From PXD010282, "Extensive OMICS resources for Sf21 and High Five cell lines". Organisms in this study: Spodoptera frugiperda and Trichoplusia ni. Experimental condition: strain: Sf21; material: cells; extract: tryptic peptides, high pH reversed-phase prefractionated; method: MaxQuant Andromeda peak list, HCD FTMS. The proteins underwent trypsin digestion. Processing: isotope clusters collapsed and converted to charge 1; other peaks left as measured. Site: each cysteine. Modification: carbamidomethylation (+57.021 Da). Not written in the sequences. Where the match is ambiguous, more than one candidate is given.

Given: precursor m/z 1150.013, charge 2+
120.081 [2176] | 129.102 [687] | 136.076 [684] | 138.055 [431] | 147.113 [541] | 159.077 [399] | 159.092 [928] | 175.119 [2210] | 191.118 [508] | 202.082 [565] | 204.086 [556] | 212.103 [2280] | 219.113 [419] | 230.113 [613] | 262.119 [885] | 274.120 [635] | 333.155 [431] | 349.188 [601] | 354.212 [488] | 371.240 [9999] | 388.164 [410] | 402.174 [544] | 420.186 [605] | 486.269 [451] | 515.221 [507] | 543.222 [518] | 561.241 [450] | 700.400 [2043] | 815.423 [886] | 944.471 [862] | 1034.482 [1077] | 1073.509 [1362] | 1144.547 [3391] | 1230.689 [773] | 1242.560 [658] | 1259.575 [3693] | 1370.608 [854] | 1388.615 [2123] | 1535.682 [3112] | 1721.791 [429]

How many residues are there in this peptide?
20 residues.

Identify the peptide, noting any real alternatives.
ASAFNSWFEN[+0.9840]AEEDLTDPVR - almost certain

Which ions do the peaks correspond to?
371.240: y3
1259.575: y11
1144.547: y10
1535.682: y13
212.103: b3-H2O
175.119: y1
120.081: imm(F)
1388.615: y12
700.400: y6
1073.509: y9
159.092: imm(W)
815.423: y7
262.119: int. FN
944.471: y8
1370.608: y12-H2O
1242.560: y11-NH3
274.120: int. SW
230.113: b3
420.186: int. SAFN
202.082: int. NS
191.118: int. AF-CO
354.212: y3-NH3
486.269: y4
333.155: int. AFN
219.113: int. AF
388.164: int. NSW
159.077: b2

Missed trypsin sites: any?
It has none.

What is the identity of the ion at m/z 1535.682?
m/z 1535.682 is identified as y13, representing the last 13 residues (FENAEEDLTDPVR), charge 1+.